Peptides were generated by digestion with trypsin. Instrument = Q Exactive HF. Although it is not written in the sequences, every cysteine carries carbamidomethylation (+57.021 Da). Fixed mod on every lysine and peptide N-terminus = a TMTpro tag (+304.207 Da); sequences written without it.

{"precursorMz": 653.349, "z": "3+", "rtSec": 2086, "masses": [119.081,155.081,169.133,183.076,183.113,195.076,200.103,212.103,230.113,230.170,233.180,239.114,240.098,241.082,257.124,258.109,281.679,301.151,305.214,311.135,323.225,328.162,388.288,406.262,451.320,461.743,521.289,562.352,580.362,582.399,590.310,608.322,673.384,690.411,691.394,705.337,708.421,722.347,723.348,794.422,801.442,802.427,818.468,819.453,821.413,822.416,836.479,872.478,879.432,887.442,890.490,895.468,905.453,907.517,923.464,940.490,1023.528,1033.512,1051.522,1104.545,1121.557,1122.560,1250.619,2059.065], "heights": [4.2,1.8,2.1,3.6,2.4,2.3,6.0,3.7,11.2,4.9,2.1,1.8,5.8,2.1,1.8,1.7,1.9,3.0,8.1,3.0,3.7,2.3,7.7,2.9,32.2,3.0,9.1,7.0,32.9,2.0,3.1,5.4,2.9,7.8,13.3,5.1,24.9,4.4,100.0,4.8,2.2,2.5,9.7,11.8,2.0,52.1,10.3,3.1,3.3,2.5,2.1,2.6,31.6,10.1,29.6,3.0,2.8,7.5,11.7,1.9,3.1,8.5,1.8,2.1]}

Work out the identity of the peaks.
451.320 [y1]; 580.362 [y2]; 708.421 [y3]; 836.479 [y4]; 907.517 [y5]; 406.262 [b1]; 521.289 [b2]; 608.322 [b3]; 723.348 [b4]; 822.416 [b5]; 923.464 [b6]; 1051.522 [b7]; 1122.560 [b8]; 1250.619 [b9]; 562.352 [y2-H2O]; 281.679 [y2-H2O²⁺]; 690.411 [y3-H2O]; 691.394 [y3-NH3]; 818.468 [y4-H2O]; 819.453 [y4-NH3]; 890.490 [y5-NH3]; 590.310 [b3-H2O]; 705.337 [b4-H2O]; 905.453 [b6-H2O]; 1033.512 [b7-H2O]; 1104.545 [b8-H2O]; 794.422 [a5]; 895.468 [a6]; 1023.528 [a7]; 200.103 [int QA]; 212.103 [int TQ-H2O]; 230.113 [int TQ]; 240.098 [int QE-H2O]; 257.124 [int QQ]; 258.109 [int QE]; 301.151 [int TQA]; 328.162 [int QAQ]; 305.214 [cleaved tag]

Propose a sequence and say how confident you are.
#1 TDSDVTQAQQEK 0.99